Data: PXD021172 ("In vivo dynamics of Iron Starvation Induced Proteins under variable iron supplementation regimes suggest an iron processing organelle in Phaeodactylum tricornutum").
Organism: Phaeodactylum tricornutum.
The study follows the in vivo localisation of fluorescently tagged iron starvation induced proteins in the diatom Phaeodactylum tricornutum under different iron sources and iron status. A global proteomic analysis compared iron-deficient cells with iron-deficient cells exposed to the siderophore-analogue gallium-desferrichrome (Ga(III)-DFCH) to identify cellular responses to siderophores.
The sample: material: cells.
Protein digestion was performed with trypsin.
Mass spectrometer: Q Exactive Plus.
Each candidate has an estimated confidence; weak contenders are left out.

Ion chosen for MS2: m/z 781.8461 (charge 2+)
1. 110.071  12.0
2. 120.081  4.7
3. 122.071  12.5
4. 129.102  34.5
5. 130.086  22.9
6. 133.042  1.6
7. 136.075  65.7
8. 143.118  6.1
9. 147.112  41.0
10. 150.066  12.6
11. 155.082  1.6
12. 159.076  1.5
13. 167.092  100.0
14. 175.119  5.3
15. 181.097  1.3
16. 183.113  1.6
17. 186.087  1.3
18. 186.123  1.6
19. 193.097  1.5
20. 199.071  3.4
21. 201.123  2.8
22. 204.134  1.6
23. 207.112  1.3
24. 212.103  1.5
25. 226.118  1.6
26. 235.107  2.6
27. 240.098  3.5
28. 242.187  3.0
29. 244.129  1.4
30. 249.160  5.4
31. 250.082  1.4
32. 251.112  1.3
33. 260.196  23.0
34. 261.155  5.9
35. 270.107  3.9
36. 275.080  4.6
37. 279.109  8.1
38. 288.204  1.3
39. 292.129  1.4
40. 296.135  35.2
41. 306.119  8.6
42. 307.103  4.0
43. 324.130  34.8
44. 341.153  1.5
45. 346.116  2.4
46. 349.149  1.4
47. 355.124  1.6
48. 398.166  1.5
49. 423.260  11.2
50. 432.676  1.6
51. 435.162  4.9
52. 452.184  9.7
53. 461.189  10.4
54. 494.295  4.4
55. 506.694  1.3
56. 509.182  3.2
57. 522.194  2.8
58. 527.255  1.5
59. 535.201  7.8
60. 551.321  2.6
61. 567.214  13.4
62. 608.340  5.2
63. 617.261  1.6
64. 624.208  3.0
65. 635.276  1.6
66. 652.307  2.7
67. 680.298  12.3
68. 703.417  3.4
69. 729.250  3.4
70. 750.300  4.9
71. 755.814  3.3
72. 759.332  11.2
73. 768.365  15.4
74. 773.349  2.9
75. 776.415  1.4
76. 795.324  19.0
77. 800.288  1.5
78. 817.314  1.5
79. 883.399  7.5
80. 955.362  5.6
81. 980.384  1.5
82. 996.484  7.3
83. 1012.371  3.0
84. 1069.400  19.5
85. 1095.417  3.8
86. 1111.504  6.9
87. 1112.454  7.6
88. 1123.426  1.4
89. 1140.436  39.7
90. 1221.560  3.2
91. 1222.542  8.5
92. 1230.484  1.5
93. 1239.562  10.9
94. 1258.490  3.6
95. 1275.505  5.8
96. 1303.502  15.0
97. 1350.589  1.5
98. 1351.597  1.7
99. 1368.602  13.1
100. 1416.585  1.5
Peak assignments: 147.112: y1, 260.196: y2, 423.260: y3, 494.295: y4, 551.321: y5, 608.340: y6, 768.365: y7, 883.399: y8, 996.484: y9, 1111.504: y10, 1239.562: y11, 1368.602: y12, 324.130: b2, 452.184: b3, 567.214: b4, 680.298: b5, 795.324: b6, 398.166: b6 2+, 955.362: b7, 1012.371: b8, 506.694: b8 2+, 1069.400: b9, 535.201: b9 2+, 1140.436: b10, 1303.502: b11, 1416.585: b12, 129.102: y1-H2O, 130.086: y1-NH3, 242.187: y2-H2O, 1221.560: y11-H2O, 1222.542: y11-NH3, 1350.589: y12-H2O, 1351.597: y12-NH3, 306.119: b2-H2O, 435.162: b3-NH3, 167.092: a1, 296.135: a2, 652.307: a5, 1275.505: a11, 186.087: int GGA, 207.112: int AY-CO, 235.107: int AY, 275.080: int C(+57.02)GG, 292.129: int GAY, 346.116: int C(+57.02)GGA, 349.149: int GGAY, 110.071: imm H, 133.042: imm C(cam), 136.075: imm Y
Candidate: H(+57.02)EQDLDC(+57.02)GGAYIK (prob. 70%); alternatively (+57.02)-HEQDLDC(+57.02)GGAYIK (prob. 15%)
The fragments leave the site open.
Protein: Calreticulin (PHATRDRAFT_41172, B7GDH4); Residues: 102-114; Taxon: Phaeodactylum tricornutum